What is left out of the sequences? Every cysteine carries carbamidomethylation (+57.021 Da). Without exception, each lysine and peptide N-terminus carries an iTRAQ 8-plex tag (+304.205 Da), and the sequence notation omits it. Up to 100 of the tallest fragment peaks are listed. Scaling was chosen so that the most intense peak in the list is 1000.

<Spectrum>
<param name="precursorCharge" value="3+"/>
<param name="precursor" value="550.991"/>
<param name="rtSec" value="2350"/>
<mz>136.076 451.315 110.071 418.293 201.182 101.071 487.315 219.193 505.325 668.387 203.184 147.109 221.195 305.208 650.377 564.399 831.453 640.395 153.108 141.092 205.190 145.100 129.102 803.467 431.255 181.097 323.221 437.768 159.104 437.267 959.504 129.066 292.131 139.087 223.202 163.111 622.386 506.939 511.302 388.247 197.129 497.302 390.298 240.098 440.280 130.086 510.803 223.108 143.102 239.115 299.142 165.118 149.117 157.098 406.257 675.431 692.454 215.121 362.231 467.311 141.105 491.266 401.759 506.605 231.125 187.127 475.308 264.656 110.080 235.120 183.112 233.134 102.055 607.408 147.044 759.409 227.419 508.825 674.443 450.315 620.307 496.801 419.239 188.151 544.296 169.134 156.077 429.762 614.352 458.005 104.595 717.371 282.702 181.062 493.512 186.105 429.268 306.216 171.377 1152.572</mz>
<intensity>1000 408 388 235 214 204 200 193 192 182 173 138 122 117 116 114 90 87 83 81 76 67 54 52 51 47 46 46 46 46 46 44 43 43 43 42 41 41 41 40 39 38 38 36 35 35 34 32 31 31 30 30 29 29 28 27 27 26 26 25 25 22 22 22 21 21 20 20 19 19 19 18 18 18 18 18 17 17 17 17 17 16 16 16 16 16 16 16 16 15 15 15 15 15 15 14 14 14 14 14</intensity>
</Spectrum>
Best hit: ISYYQQIK
Estimated confidence: 0.99
Alternative assignments: nothing close
Chemical formula: C63[13C]14H123N17[15N]2O20
Intensity explained: 47%
Backbone bonds with an ion: 7 of 7
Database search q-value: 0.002
Order taken from the database: none
Peaks accounted for:
451.315: y1
564.399: y2
282.702: y2++
692.454: y3
418.293: b1
505.325: b2
668.387: b3
831.453: b4
959.504: b5
674.443: y3-H2O
675.431: y3-NH3
487.315: b2-H2O
650.377: b3-H2O
390.298: a1
640.395: a3
101.071: imm. Q
136.076: imm. Y
305.208: tag ion

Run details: Species sampled: Capra hircus. Recorded for this sample: strain: Anhui white goat; material: ovary; itraq mix: prepubertal and pubertal ovaries. Digestion was done with trypsin. Instrument | Q Exactive HF.